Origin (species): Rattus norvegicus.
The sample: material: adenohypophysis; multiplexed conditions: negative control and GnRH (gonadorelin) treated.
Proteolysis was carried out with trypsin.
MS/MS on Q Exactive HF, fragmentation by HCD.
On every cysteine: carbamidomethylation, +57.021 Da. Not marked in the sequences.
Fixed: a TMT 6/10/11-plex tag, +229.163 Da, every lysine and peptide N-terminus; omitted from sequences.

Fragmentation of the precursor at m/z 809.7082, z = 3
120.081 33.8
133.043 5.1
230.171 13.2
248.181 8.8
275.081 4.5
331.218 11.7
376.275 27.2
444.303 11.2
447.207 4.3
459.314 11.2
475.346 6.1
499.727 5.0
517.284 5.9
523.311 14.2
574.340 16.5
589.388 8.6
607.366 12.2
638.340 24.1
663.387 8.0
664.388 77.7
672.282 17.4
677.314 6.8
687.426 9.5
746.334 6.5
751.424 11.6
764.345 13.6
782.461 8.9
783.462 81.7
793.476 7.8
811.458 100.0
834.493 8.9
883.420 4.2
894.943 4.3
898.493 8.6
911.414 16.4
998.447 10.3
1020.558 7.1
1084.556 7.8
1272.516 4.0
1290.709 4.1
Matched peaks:
- imm(F), 120.081
- imm(C(cam)), 133.043
- whole tag, 230.171
- y1, 376.275
- y2-CH4SO, 459.314
- b3, 517.284
- y2, 523.311
- y3-CH4SO, 574.340
- y3, 638.340
- b4, 677.314
- y4-CH4SO, 687.426
- b5-H2O, 746.334
- y4, 751.424
- b5, 764.345
- y5-CH4SO, 834.493
- a6, 883.420
- y5, 898.493
- b6, 911.414
- b7, 998.447
- y7-CH4SO, 1020.558
- y7, 1084.556
- b9, 1272.516
Plausible peptides:
  GTECSFSCNAGEFLDM[Oxidation]K (high)
Modifications: oxidation on M16 | Formula: C96[13C]8H161N23[15N]2O35S3 | Theoretical neutral mass: 2426.0958 Da | Precursor error: +2.9 ppm | Share of listed intensity explained: 41% | Backbone bonds with an ion: 12 of 16 | Order taken from the database: G1-E3, C8-N9, G11-E12